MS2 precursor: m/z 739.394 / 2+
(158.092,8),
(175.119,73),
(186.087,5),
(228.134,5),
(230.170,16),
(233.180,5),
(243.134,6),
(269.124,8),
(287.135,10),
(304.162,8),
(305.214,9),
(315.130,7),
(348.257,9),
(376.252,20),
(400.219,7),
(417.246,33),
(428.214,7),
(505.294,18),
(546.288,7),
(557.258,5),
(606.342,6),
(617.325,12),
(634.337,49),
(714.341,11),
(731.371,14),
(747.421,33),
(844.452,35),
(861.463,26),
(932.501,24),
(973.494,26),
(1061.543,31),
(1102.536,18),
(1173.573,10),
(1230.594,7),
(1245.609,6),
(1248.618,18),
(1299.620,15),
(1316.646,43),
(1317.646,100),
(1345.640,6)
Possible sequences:
1) [TMTpro]-AEEINAEIER	99%
Modifications: a TMTpro tag on the N-terminus; Molecular formula: C56[13C]7H105N15[15N]2O23; Calculated mass: 1476.7745 Da; Cleavages seen: 9 of 9; From protein: Guanylate-binding protein 9 (Gbp9, Q8BTS3); Species: Mus musculus; Neutral mass: 1476.773 Da
Fragment ions:
158.092 → y1-17
175.119 → y1
186.087 → int. NA
228.134 → int. IN
243.134 → int. EI
287.135 → y2-17
304.162 → y2
305.214 → whole tag
315.130 → int. NAE
348.257 → a1
376.252 → b1
400.219 → y3-17
417.246 → y3
428.214 → int. EINA
505.294 → b2
546.288 → y4
606.342 → a3
617.325 → y5
634.337 → b3
714.341 → y6-17
731.371 → y6
747.421 → b4
844.452 → y7
861.463 → b5
932.501 → b6
973.494 → y8
1061.543 → b7
1102.536 → y9

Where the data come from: Sample origin: Mus musculus. The sample: strain: C57BL/6J; genotype: wild type; mixed in run: ages 6, 15, 24 and 30 months. Cleaved with trypsin. Instrument: Orbitrap Fusion Lumos.